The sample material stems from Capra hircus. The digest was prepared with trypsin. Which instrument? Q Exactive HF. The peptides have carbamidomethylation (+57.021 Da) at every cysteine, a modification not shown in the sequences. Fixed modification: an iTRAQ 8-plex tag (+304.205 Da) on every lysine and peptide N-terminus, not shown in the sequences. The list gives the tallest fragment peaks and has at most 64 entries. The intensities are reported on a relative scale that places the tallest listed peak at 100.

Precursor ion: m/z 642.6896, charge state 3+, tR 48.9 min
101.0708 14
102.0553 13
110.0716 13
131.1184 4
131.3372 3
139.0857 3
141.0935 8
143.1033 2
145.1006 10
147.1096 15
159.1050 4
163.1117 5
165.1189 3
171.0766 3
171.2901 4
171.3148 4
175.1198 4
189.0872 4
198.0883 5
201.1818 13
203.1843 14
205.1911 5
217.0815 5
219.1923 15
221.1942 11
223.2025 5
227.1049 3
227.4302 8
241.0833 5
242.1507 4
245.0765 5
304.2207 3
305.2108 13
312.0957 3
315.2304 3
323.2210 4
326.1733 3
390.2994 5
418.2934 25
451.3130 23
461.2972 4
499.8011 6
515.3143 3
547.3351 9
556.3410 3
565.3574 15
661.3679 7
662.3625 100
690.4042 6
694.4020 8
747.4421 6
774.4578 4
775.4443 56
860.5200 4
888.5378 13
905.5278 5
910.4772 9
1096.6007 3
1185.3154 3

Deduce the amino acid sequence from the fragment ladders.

With a charge of 3+, the precursor at m/z 642.6896 amounts to 1925.047 Da as a neutral molecule.

For the y series, read from the C-terminus and start from water plus a proton (19.018):
y1 451.3130: +432.2952 = K(+304.21)
y2 565.3574: +114.0444 = N
y3 694.4020: +129.0446 = E
y5 910.4772: +216.0752 = tentatively D + T, or E + S, order unknown
Gap between the last y ion and the whole peptide (MH+): 1015.58 = residues left unassigned

Start at 1.007 (a proton) and follow the b series from the N-terminus:
b1 418.2934: +417.2861 = L/I with the terminal +304.21
b2 547.3351: +129.0417 = E
b3 662.3625: +115.0274 = D
b4 775.4443: +113.0818 = L/I

Across the two ladders, b 775.4443 to the complement of y 910.4772: 241.14 = tentatively L/I + Q, order unknown

Combined: LEDL(241.14 Da)(216.0752 Da)ENK. These steps give only the mass of each gap. Each L may be isoleucine.

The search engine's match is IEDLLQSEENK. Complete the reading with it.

LQ accounts for the 241.14 gap (calc. 241.143).
SE accounts for the 216.0752 gap (calc. 216.075).
The peptide's calculated mass is 1925.057 Da.

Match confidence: 99%
Peak labels: y1 = 451.3130, y2 = 565.3574, y3 = 694.4020, y5 = 910.4772, b1 = 418.2934, b2 = 547.3351, b3 = 662.3625, b4 = 775.4443, a1 = 390.2994, internal-SE-28 = 189.0872, internal-SE = 217.0815, internal-LQ = 242.1507, internal-ED = 245.0765, Q immonium = 101.0708, E immonium = 102.0553, cleaved tag = 305.2108